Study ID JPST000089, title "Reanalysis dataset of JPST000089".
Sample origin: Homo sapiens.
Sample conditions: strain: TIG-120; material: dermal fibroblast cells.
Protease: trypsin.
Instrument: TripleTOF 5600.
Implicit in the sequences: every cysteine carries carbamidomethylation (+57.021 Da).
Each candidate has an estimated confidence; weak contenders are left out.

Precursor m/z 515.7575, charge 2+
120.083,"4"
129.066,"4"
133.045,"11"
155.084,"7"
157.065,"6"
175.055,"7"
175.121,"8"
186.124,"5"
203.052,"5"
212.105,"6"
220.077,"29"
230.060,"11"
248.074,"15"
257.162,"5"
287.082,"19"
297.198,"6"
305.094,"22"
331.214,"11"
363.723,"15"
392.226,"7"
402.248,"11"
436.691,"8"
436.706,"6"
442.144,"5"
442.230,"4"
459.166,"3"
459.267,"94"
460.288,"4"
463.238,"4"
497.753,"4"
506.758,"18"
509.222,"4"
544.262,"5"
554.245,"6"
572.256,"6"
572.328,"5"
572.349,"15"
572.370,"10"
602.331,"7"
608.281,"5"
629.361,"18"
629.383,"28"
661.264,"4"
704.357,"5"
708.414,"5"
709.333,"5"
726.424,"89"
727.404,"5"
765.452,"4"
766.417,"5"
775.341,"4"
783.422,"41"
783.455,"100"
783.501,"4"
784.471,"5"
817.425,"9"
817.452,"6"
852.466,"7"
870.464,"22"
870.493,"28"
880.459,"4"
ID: CSGPGLGAGVR
Reliability: 99%
Mods: only the fixed ones
Chemical formula: C41H71N15O14S
Calculated monoisotopic mass: 1029.5026 Da
Mass error: -2.1 ppm
Protein: Filamin-C (FLNC, Q14315)
Organism: Homo sapiens
Measured neutral mass: 1029.500 Da
Order not fixed by the main ion series: G9-V10
Annotation: 129.066 is internal GA, 133.045 is a1, 155.084 is internal GP, 175.121 is y1, 212.105 is internal GPG, 220.077 is a2, 230.060 is b2-H2O, 248.074 is b2, 257.162 is y2-NH3, 287.082 is b3-H2O, 305.094 is b3, 331.214 is y3, 363.723 is y8^2, 392.226 is y9^2, 402.248 is y4, 459.166 is b5, 459.267 is y5, 506.758 is p-H2O^2, 544.262 is a6, 554.245 is b6-H2O, 572.256 is b6, 572.349 is y6, 629.383 is y7, 726.424 is y8, 766.417 is y9-NH3, 783.455 is y9, 852.466 is y10-H2O, 870.493 is y10